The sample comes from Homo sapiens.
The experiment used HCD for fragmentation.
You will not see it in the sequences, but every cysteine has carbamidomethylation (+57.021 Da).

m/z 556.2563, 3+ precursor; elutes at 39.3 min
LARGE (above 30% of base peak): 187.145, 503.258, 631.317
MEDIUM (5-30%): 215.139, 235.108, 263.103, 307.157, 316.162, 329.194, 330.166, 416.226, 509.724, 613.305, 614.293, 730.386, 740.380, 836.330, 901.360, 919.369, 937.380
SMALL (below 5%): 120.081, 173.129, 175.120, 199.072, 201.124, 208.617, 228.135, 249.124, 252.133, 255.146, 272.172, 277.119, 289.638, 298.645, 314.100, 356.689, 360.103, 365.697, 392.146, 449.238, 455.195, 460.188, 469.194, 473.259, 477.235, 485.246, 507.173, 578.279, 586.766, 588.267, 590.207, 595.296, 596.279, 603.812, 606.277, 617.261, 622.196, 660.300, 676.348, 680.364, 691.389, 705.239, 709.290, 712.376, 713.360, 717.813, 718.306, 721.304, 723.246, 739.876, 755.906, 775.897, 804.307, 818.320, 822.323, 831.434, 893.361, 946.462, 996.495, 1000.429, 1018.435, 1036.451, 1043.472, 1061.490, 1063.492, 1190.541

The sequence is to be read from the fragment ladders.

For the precursor at m/z 556.2563 in charge state 3+, the neutral mass is 1665.747 Da.

Beginning at water plus a proton (19.018), read the y ions from the C-terminus:
y1 175.120: +156.102 = R
y2 272.172: +97.052 = P
y3 329.194: +57.022 = G
y4 416.226: +87.032 = S
y5 503.258: +87.032 = S
y6 631.317: +128.059 = Q
y7 730.386: +99.069 = V
y8 831.434: +101.048 = T
y9 946.462: +115.028 = D
y10 1061.490: +115.028 = D
y11 1190.541: +129.051 = E
MH+ minus the last y ion: 476.21 = unidentified residues

b series, N-terminal residue first, counted from a proton (1.007):
b2 215.139: +214.132 = a gap that could be L/I + T
b3 330.166: +115.027 = D
b4 477.235: +147.069 = F
b5 606.277: +129.042 = E
b6 721.304: +115.027 = D
b7 836.330: +115.026 = D
b8 937.380: +101.050 = T
b9 1036.451: +99.071 = V

So far the sequence reads [gap 214.132]DFEDDTVQSSGPR, with masses in place of the unread parts.

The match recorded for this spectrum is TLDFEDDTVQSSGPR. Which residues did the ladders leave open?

TL weighs 214.132, for the gap of 214.132.
The peptide's calculated mass is 1665.748 Da.

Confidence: confident
Fragment annotation: 120.081 is imm. F, 173.129 is internal-TV-CO, 175.120 is y1, 187.145 is a2, 201.124 is internal-TV, 208.617 is y4 2+, 215.139 is b2, 228.135 is internal-VQ, 235.108 is internal-DF-CO, 249.124 is internal-FE-CO, 252.133 is y5 2+, 255.146 is y2-NH3, 263.103 is internal-DF, 272.172 is y2, 277.119 is internal-FE, 307.157 is y6-H2O 2+, 316.162 is y6 2+, 329.194 is y3, 330.166 is b3, 356.689 is y7-H2O 2+, 360.103 is internal-EDD, 365.697 is y7 2+, 392.146 is internal-DFE, 416.226 is y4, 449.238 is a4, 477.235 is b4, 485.246 is y5-H2O, 503.258 is y5, 507.173 is internal-DFED, 578.279 is a5, 586.766 is y11-H2O 2+, 588.267 is b5-H2O, 606.277 is b5, 613.305 is y6-H2O, 614.293 is y6-NH3, 631.317 is y6, 660.300 is y12-H2O 2+, 712.376 is y7-H2O, 713.360 is y7-NH3, 717.813 is y13-H2O 2+, 718.306 is y13-NH3 2+, 721.304 is b6, 730.386 is y7, 818.320 is b7-H2O, 831.434 is y8, 836.330 is b7, 919.369 is b8-H2O, 937.380 is b8, 946.462 is y9, 1018.435 is b9-H2O, 1036.451 is b9, 1043.472 is y10-H2O, 1061.490 is y10, 1190.541 is y11